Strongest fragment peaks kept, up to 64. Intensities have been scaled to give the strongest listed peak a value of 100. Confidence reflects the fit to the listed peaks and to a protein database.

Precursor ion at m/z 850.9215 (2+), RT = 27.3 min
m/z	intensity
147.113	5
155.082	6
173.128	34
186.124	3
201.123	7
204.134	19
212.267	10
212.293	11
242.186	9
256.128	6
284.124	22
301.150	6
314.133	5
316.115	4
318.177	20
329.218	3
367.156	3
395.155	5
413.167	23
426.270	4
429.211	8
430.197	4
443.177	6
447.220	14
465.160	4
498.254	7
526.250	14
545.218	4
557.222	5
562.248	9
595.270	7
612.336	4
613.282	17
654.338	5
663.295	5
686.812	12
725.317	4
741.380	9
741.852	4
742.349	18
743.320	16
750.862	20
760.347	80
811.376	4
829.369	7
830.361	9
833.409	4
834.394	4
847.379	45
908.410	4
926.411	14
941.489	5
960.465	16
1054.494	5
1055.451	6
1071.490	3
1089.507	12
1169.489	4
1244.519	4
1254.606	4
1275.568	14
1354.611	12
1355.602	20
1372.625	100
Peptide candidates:
* SLKPGEELSPTDENGK, probability 99%
Elemental formula: C71H117N19O29
Precursor error: +1.2 ppm
Backbone bonds with an ion: 13 of 15
Protein's organism: Homo sapiens
Precursor neutral mass: 1699.828 Da
Cleavage: one end was not made by the enzyme
Order not shown by the fragments: S1-L2, G5-E6
Labelled peaks: 147.113 (y_1+), 155.082 (internal PG), 173.128 (a_2+), 186.124 (y_2-H2O+), 201.123 (b_2+), 204.134 (y_2+), 242.186 (internal LK), 284.124 (internal PGE), 301.150 (y_3-NH3+), 314.133 (internal PTD), 316.115 (internal GEE), 318.177 (y_3+), 329.218 (b_3+), 413.167 (internal PGEE), 426.270 (b_4+), 429.211 (y_4-H2O+), 430.197 (y_4-NH3+), 443.177 (internal PTDE), 447.220 (y_4+), 526.250 (internal PGEEL), 545.218 (y_5-NH3+), 557.222 (internal PTDEN), 562.248 (y_5+), 612.336 (b_6+), 613.282 (internal PGEELS), 663.295 (y_6+), 686.812 (y_13++), 741.380 (b_7+), 741.852 (y_14-H2O++), 743.320 (y_7-NH3+), 750.862 (y_14++), 760.347 (y_7+), 829.369 (y_8-H2O+), 830.361 (y_8-NH3+), 847.379 (y_8+), 941.489 (b_9+), 960.465 (y_9+), 1071.490 (y_10-H2O+), 1089.507 (y_10+), 1275.568 (y_12+), 1354.611 (y_13-H2O+), 1355.602 (y_13-NH3+), 1372.625 (y_13+)

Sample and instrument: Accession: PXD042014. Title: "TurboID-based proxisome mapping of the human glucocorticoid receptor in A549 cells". The sample was sourced from Homo sapiens. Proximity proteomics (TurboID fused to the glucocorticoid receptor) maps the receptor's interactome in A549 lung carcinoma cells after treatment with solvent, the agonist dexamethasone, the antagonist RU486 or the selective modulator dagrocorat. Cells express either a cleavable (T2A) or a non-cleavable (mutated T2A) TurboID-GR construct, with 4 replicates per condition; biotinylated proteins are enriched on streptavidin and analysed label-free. Sample conditions: strain: A549; material: cells; extract: streptavidin pull-down of biotinylated proteins. Digestion was done with trypsin. Which instrument and fragmentation? Q Exactive HF and HCD.